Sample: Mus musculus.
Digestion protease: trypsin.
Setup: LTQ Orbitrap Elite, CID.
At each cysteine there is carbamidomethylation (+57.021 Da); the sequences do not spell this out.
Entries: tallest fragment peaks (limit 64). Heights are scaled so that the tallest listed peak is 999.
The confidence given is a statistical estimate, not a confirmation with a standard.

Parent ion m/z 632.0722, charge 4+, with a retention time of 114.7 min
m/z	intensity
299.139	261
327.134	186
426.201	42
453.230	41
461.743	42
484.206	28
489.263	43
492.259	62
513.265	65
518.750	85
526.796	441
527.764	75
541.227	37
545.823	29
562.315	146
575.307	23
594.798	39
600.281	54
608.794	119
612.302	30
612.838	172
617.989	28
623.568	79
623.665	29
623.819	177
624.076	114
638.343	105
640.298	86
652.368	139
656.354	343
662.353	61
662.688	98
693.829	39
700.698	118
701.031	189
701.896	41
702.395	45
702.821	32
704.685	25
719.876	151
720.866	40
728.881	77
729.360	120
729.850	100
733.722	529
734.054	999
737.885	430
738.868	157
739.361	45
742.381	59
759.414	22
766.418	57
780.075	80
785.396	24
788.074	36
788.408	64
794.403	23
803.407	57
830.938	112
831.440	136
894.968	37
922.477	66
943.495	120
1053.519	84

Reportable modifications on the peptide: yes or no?
Modifications to report: none.

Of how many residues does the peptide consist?
20 residues in total.

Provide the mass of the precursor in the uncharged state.
It comes to 2524.260 Da, via (m/z − 1.00728) × 4.

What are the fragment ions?
a2 (299.14), b2 (327.13), b3 (426.20), int. PQEE (484.21), b4 (541.23), a5 (612.30), b5 (640.30), y10^2 (652.37), y16^3 (662.35), y16^3 13C (662.69), y17^3 (700.70), y17^3 13C (701.03), y11^2 (701.90), y11^2 13C (702.40), y18^3 (733.72), y18^3 13C (734.05), y12^2 (766.42), y19^3 (788.07), y19^3 13C (788.41), y13^2 (830.94), y13^2 13C (831.44), y14^2 (894.97), y15^2 (943.50)

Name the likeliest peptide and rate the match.
YYVDVPQEEVPFRYHELITK
Reliability: very high

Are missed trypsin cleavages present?
1, after R13.

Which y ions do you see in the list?
y10, y11, y12, y13, y14, y15, y16, y17, y18 and y19.

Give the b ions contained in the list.
b2, b3, b4 and b5.

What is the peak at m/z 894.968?
For m/z 894.968, the assignment is y14^2: the last 14 residues (QEEVPFRYHELITK), charge 2+.